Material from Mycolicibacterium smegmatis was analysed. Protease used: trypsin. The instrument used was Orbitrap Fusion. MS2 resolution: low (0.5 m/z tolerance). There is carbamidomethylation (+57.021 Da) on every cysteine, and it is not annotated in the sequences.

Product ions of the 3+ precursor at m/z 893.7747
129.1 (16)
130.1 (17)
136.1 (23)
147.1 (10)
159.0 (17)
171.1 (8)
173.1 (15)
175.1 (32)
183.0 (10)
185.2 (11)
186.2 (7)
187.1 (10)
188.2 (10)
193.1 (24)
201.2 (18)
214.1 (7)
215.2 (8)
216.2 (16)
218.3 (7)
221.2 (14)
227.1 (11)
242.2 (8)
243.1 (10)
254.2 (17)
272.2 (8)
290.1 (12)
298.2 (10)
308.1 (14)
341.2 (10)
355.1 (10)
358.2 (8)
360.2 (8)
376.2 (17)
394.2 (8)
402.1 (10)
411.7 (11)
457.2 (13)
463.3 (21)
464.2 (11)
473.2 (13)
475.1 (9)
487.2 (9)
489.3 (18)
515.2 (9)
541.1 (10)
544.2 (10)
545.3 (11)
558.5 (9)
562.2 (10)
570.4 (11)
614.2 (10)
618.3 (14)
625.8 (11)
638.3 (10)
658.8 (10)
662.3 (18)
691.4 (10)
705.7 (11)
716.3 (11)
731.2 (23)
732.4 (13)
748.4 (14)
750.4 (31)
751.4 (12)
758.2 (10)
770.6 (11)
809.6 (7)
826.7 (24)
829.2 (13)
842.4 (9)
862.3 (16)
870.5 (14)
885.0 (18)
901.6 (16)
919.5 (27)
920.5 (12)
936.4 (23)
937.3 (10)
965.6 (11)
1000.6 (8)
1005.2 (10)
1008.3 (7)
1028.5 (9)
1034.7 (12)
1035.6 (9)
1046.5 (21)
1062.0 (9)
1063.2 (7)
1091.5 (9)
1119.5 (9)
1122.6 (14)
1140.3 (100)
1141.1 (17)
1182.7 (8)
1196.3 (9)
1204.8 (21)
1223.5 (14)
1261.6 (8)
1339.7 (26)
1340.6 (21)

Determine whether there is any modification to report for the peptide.
No modification to report.

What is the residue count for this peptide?
Peptide length = 23 residues.

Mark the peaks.
| m/z | ion |
|---|---|
| 175.1 | y1+ +R |
| 562.2 | y4+ +QQM |
| 750.4 | y6+ +ST |
| 936.4 | y7+ +W |
| 1122.6 | y8+ +W |
| 1223.5 | y9+ +T |
| 1091.5 | y18++ |
| 1140.3 | y19++ +P |
| 1204.8 | y20++ +E |
| 272.2 | b3+ +ASL |
| 748.4 | b7+ |
| 965.6 | b17++ |
| 254.2 | b3-H2O+ |
| 751.4 | y6+ 13C |
| 937.3 | y7+ 13C |

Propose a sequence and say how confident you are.
ASLEPLHRPDSGPVTWWSTQQMR
Confidence: 0.99

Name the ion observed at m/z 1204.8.
m/z 1204.8 represents y20++, namely the last 20 residues (EPLHRPDSGPVTWWSTQQMR), charge 2+.

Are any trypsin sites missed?
No site was missed.

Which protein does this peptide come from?
SIMPL domain-containing protein (MSMEG_6215, A0R5J6), residues 67 to 89.